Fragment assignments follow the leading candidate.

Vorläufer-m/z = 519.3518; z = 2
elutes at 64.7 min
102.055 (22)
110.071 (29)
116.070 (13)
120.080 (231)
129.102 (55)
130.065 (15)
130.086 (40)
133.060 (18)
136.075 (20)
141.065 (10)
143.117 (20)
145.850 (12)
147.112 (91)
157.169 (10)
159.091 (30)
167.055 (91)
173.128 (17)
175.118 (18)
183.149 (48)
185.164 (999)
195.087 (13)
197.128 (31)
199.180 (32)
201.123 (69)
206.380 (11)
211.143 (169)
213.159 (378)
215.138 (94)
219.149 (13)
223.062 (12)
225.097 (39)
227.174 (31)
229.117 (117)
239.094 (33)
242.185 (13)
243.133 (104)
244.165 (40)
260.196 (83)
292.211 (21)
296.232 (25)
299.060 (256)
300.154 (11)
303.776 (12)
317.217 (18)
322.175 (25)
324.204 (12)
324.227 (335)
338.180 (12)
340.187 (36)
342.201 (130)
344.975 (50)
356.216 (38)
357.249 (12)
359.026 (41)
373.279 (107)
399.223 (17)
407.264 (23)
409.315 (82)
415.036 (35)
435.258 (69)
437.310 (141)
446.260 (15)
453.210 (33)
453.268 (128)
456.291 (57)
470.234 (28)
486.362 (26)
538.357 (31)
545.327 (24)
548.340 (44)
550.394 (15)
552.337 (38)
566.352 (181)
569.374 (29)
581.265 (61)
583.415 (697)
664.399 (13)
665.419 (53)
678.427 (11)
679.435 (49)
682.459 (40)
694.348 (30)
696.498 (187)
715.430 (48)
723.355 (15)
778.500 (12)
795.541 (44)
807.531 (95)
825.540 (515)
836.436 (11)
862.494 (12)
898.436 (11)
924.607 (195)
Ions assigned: 185.164 -> a2 | 583.415 -> y5 | 825.540 -> y7 | 213.159 -> b2 | 324.227 -> internal IPL | 924.607 -> y8 | 696.498 -> y6 | 211.143 -> internal IP | 437.310 -> internal IPLL | 342.201 -> b3 | 453.268 -> internal EIPL | 229.117 -> internal VE | 373.279 -> y3 | 243.133 -> internal EI | 807.531 -> y7-H2O | 215.138 -> internal EI-CO | 147.112 -> y1 | 260.196 -> y2 | 201.123 -> internal VE-CO | 129.102 -> y1-H2O | 665.419 -> b6 | 183.149 -> internal IP-CO | 130.086 -> y1-NH3 | 552.337 -> b5 | 340.187 -> internal EIP | 199.180 -> internal LL-CO | 227.174 -> internal LL | 486.362 -> y4 | 322.175 -> internal EIP-H2O | 102.055 -> immonium E | 292.211 -> y5^2 | 242.185 -> y2-H2O | 778.500 -> b7
Proposed peptides:
- IVEIPLLIK: almost certain
Modified residues: none; Calculated mass: 1036.6896 Da; Mass error: -0.6 ppm; Share of listed intensity explained: 69%; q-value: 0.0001; Termini: one end was not made by the enzyme

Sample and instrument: Taxonomy: Actinia fragacea. The sample: extract: SDT buffer protein extract, trypsin digest. Digestion was done with trypsin. Instrument: Q Exactive HF (fragmentation by HCD).